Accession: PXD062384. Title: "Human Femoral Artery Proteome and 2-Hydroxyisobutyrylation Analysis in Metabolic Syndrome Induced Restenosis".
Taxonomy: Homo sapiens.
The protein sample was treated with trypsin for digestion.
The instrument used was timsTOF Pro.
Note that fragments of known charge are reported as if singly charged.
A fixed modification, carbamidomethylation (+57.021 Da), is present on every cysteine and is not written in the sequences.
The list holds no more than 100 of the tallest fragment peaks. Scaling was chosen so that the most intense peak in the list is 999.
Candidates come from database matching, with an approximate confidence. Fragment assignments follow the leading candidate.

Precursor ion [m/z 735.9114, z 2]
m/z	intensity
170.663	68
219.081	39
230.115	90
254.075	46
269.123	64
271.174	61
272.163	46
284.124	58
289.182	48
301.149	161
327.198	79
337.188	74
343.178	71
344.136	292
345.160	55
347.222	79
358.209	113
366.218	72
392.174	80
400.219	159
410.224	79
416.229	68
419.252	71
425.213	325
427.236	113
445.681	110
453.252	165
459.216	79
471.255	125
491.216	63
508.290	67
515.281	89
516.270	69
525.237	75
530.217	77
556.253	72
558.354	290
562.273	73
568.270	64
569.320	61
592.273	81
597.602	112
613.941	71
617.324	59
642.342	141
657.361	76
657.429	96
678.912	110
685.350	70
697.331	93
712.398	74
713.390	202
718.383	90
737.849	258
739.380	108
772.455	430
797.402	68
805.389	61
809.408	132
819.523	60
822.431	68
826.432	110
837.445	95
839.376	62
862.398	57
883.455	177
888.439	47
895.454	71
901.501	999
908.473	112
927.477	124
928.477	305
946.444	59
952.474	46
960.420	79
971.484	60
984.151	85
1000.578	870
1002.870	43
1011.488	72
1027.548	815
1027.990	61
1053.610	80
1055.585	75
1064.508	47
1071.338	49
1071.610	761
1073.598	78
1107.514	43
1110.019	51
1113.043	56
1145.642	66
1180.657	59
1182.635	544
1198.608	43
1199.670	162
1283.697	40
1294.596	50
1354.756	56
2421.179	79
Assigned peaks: 272.163 = b3, 301.149 = int ATQ, 400.219 = b4, 453.252 = b5-H2O, 471.255 = b5, 558.354 = y5, 642.342 = y12-NH3²⁺, 657.429 = y6, 772.455 = y7, 895.454 = b9-H2O, 901.501 = y8, 1000.578 = y9, 1053.610 = y10-H2O, 1071.610 = y10, 1182.635 = y11-NH3, 1199.670 = y11, 1283.697 = y12-NH3
Peptide call: VATQAVEDVLNIAK
Confidence in the match: 0.99
Runners-up: none
Modifications: none
Chemical formula: C64H111N17O22
Precursor mass error: -0.5 ppm
Bonds covered: 7 of 13
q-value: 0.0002
From protein: NAD kinase 2, mitochondrial (NADK2, Q4G0N4)
Order taken from the database: V1-T3, L10-K14